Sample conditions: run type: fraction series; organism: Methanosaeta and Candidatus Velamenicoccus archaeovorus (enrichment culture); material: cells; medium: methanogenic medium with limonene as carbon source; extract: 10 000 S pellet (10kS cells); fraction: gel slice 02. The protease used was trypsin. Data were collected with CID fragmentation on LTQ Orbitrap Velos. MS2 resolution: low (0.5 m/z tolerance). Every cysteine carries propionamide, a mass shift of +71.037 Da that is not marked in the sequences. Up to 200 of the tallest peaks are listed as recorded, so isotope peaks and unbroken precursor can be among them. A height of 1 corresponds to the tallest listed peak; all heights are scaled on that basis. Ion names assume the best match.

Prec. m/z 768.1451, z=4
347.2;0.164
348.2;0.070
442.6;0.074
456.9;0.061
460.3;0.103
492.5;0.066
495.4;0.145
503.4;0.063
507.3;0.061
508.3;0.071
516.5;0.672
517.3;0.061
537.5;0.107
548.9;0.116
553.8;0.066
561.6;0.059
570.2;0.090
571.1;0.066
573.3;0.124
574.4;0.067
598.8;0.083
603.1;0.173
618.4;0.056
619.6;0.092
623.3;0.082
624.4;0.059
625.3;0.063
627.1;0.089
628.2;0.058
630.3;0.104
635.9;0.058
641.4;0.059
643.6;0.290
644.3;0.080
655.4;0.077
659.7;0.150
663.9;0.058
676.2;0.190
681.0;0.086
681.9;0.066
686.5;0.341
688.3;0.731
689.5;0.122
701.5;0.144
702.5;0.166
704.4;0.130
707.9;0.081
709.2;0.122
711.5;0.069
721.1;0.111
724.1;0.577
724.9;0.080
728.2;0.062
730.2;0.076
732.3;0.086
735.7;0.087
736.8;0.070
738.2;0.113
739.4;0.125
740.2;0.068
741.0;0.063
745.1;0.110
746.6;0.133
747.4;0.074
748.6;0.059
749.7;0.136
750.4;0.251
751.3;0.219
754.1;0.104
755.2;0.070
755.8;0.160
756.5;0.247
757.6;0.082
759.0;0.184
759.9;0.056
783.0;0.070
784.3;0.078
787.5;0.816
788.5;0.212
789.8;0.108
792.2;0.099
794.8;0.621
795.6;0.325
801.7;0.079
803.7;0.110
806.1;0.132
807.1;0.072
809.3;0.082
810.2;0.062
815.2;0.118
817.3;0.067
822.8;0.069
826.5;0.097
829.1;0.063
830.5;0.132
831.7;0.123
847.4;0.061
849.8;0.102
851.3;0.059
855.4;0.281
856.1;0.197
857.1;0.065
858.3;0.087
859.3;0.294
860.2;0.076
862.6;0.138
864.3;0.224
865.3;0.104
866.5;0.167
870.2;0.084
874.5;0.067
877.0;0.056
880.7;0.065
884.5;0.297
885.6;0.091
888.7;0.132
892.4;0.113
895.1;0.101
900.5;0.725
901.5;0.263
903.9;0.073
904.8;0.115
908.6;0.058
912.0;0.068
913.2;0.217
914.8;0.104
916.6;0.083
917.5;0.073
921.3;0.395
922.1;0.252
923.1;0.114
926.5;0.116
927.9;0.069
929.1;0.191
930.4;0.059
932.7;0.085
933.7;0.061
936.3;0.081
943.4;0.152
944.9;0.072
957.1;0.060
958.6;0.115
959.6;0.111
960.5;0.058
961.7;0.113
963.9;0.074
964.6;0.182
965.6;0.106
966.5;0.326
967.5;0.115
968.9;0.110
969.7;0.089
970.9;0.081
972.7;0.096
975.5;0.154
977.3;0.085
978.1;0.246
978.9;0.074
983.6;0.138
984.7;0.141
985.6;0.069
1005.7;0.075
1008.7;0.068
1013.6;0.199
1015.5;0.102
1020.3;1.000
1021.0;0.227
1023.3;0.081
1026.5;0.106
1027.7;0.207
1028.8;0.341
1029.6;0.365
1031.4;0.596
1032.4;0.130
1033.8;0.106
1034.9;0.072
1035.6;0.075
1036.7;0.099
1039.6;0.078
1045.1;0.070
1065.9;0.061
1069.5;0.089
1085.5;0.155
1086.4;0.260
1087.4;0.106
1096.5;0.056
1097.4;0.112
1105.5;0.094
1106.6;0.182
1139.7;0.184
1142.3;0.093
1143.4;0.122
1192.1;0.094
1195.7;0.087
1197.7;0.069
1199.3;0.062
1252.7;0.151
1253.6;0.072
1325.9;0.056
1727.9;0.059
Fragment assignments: 495.4 b5 | 516.5 b9++ | 573.3 y5-H2O | 688.3 y6 | 689.5 y6 iso1 | 787.5 y7 | 788.5 y7 iso1 | 884.5 b8 | 900.5 y8 | 901.5 y8 iso1 | 929.1 b17++ | 964.6 b18++ | 1013.6 y9 | 1020.3 y19++ | 1028.8 b19++ | 1031.4 b9 | 1032.4 b9 iso1 | 1085.5 b20++ | 1142.3 b21++ | 1727.9 b16
Assignment: LPQGVEM(ox)IM(ox)PGDNITVEAELIVPIAMEK
Confidence: very likely, 90%
Modified residues: oxidation on M7 and oxidation on M9
Chemical formula: C134H225N31O44S3
Precursor error: +0.9 ppm
Backbone bonds with an ion: 10 of 27
Precursor neutral mass: 3068.551 Da
Residues the ladder does not order: L1-V5, E6-I8, P10-V16, P23-K28